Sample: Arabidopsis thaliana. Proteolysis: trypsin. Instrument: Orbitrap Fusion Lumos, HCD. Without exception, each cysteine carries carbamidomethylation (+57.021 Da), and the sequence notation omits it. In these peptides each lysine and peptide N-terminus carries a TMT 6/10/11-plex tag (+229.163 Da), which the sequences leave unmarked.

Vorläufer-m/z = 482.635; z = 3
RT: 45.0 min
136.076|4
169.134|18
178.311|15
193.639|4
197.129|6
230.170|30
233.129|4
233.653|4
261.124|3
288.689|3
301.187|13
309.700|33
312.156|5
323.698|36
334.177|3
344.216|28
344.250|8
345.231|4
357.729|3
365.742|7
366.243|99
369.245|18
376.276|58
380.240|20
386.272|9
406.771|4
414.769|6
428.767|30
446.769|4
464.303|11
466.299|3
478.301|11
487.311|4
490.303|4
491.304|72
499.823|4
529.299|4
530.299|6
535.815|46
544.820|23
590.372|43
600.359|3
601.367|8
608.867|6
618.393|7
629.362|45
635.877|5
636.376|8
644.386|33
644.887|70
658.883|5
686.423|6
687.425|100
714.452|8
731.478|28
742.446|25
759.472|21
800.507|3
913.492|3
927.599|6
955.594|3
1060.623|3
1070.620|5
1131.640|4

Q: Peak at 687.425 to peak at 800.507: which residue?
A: The separation is 113.082, consistent with leucine or isoleucine (L/I) at residue mass 113.084.

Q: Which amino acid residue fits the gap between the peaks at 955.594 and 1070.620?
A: The gap equals 115.026 and corresponds to aspartate (D), which has a residue mass of 115.027.

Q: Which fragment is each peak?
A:
- 376.276: y1
- 491.304: y2
- 590.372: y3
- 687.425: y4
- 344.216: y4 2+
- 800.507: y5
- 1060.623: y7
- 386.272: b1
- 193.639: b1 2+
- 323.698: b3 2+
- 759.472: b4
- 380.240: b4 2+
- 428.767: b5 2+
- 955.594: b6
- 478.301: b6 2+
- 1070.620: b7
- 535.815: b7 2+
- 466.299: b2-NH3
- 233.653: b2-NH3 2+
- 629.362: b3-NH3
- 742.446: b4-NH3
- 618.393: a3
- 731.478: a4
- 927.599: a6
- 169.134: int PV-CO
- 197.129: int PV
- 233.129: int PY-CO
- 261.124: int PY
- 312.156: int PVD
- 136.076: Imm-Y
- 230.170: cleaved tag

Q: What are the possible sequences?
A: RPYIPVDK
How sure: 99%

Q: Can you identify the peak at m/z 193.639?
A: m/z 193.639 is b1 2+: the first residue (R), charge 2+.

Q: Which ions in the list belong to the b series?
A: b1, b3, b4, b5, b6 and b7.

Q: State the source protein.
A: ATP synthase gamma chain 1, chloroplastic (ATPC1, Q01908), residues 180 to 187; it is shared, with other genes numbering 1.